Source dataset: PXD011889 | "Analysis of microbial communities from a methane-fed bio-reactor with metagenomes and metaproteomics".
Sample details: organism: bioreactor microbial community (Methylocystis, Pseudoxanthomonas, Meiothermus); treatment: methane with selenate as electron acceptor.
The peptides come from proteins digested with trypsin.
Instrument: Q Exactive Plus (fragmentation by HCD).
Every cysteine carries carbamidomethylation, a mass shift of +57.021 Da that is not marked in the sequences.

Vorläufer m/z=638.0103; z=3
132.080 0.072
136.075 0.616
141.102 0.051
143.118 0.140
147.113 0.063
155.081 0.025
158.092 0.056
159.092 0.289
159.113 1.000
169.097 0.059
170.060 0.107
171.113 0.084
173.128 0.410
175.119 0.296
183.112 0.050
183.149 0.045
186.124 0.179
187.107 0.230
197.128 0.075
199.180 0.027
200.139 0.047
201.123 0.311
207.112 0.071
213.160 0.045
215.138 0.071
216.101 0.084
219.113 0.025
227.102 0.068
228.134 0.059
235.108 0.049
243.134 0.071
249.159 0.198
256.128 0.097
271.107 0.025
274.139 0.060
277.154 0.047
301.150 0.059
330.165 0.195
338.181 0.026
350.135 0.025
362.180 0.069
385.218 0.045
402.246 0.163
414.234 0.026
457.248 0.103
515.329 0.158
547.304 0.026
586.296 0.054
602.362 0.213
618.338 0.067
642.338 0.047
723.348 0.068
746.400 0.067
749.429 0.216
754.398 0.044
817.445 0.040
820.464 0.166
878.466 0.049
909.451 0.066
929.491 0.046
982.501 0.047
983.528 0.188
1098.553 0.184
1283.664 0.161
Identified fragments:
- 175.119: y1 +R
- 402.246: y3 +NL
- 515.329: y4 +I
- 602.362: y5 +S
- 749.429: y6 +F
- 820.464: y7 +A
- 983.528: y8 +Y
- 1098.553: y9 +D
- 1283.664: y11 +GK
- 642.338: y11++
- 187.107: b2 +SV
- 274.139: b3 +S
- 929.491: b9
- 158.092: y1-NH3
- 385.218: y3-NH3
- 754.398: y13-H2O++
- 169.097: b2-H2O
- 256.128: b3-H2O
- 159.113: a2
- 143.118: internal IG-CO
- 171.113: internal IG
- 173.128: internal SL-CO
- 183.112: internal SL-H2O
- 186.124: internal GK
- 200.139: internal IN-CO
- 201.123: internal SL
- 207.112: internal YA-CO
- 215.138: internal LE-CO
- 219.113: internal AF
- 228.134: internal IN
- 235.108: internal YA
- 243.134: internal LE
- 301.150: internal GKD
- 330.165: internal SLE
- 350.135: internal DYA
- 414.234: internal IGKD
- 136.075: imm(Y)
ID: SVSLEIGKDYAFSINLR
Conf.: 99%
PTMs: none | Share of listed intensity explained: 76% | Bonds covered: 11 of 16 | Protein: Methane monooxygenase/ammonia monooxygenase subunit B (LMG27198_06180, A0A9W6GU36) | Location: 109-125 | Stretches of unproven order: S1-V2, L4-I6, G7-K8, N15-L16